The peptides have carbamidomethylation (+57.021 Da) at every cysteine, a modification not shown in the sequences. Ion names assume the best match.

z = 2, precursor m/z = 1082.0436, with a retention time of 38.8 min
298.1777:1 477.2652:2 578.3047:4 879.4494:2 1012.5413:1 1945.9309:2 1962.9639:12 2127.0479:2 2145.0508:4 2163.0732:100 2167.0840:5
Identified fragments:
- 298.18: b(3)
- 477.27: y(4)
- 578.30: y(5)
- 879.45: y(8)
- 1945.93: y(17)-NH3
- 1962.96: y(17)
- 2163.07: parent
Likeliest peptide: SLPVVSQNWSWSDVTSDKK
Estimated confidence: 90%
Modifications: none
Chemical formula: C96H147N25O32
Mass error: +3.8 ppm
Share of listed intensity explained: 91%
Backbone bonds with an ion: 5 of 18
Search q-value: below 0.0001
From protein: peptidylprolyl isomerase (CCNA_01654, A0A0H3C747)
Residues: 140-158
Taxon: Caulobacter vibrioides
Neutral mass: 2162.073 Da
Order not fixed by the main ion series: S1-L2, V4-W11, S12-V14, S16-K19

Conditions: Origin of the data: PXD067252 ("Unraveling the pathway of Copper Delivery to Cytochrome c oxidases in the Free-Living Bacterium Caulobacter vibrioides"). Material from Caulobacter vibrioides NA1000 was analysed. Digestion: trypsin. Mass spectrometer: timsTOF Pro.